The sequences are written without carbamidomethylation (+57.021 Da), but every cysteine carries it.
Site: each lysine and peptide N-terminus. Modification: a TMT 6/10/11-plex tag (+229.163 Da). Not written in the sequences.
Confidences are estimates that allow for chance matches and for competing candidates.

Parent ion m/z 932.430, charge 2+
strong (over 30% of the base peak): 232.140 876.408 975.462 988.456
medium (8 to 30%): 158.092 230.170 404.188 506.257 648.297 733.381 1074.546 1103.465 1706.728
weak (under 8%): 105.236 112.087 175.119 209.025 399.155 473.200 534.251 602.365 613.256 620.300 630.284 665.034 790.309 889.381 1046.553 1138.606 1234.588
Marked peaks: y1 (175.119), y2 (232.140), y4 (404.188), y6 (630.284), y7 (790.309), y8 (889.381), y9 (988.456), y10 (1103.465), b3 (534.251), b4 (648.297), b6 (876.408), b8 (1074.546), b9 (1234.588), y1-NH3 (158.092), y6-NH3 (613.256), a3 (506.257), a4 (620.300), a8 (1046.553), immonium R-NH3 (112.087), cleaved tag (230.170)
Match: GSCNIDVVCPEGDGR, 0.99
Monoisotopic mass: 1862.8454 Da
Matched intensity: 81%
Backbone bonds with an ion: 10 of 14
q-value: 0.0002
Organism: Achromobacter lyticus
Observed mass: 1862.845 Da
Peptide ends: one end was not made by the enzyme
Order not fixed by the main ion series: G1-C3, P10-E11, G12-D13

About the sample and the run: Sample species: Homo sapiens. Recorded for this sample: material: lysate mix of HEK293, K-562, HepG2 cells and placenta; method: kinobeads pull-down, TMT labelled. Digestion: trypsin.